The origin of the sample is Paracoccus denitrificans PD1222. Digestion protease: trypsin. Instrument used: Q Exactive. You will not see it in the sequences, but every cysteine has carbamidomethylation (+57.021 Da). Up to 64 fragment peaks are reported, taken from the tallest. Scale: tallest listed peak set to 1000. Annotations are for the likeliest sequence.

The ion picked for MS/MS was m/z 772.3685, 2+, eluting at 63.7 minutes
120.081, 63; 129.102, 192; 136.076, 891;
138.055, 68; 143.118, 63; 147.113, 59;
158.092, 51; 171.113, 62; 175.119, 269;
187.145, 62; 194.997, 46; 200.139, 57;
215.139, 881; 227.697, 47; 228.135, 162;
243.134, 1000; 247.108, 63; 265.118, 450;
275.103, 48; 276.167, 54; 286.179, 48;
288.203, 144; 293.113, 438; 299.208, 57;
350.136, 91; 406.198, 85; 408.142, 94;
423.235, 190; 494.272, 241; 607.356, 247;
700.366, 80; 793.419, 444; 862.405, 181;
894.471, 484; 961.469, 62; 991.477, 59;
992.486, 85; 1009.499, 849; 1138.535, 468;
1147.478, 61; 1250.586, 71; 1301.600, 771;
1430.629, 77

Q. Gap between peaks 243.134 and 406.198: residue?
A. The difference is 163.064, which corresponds to tyrosine (Y), residue mass 163.063.

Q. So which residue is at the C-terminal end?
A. R, arginine.

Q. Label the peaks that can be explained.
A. y1 +R = 175.119, y2 +T = 276.167, y3 +F = 423.235, y4 +A = 494.272, y5 +L = 607.356, y7 +GE = 793.419, y8 +T = 894.471, y9 +D = 1009.499, y10 +E = 1138.535, y11 +Y = 1301.600, b2 +IE = 243.134, b3 +Y = 406.198, y1-NH3 = 158.092, y9-H2O = 991.477, a2 = 215.139, EY-CO internal = 265.118, EY-H2O internal = 275.103, EY internal = 293.113, YED internal = 408.142, imm. F = 120.081, imm. Y = 136.076

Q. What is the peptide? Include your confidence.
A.
1. IEYEDTGELAFTR [very high]